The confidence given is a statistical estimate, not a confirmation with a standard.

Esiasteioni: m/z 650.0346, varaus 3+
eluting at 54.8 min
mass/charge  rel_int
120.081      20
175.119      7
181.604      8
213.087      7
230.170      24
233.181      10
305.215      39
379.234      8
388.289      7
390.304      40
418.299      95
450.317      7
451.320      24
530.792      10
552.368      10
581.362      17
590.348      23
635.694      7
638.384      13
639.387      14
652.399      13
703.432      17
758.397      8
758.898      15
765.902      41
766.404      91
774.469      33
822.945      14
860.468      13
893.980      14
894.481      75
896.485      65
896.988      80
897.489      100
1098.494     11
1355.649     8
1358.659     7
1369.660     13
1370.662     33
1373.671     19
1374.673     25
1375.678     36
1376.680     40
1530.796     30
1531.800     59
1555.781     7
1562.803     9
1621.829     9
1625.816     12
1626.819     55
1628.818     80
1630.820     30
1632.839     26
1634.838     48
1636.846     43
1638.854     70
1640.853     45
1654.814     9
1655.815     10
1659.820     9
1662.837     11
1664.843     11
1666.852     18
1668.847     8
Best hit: not identified
Measured neutral mass: 1947.082 Da

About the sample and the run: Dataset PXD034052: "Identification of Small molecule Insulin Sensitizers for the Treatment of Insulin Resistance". The sample material stems from Mus musculus. Conditions of this sample: multiplex: pooled TMTpro-16plex channels of mixed experimental conditions. The peptides come from proteins digested with trypsin. Spectra were acquired by HCD fragmentation; the instrument was Orbitrap Eclipse.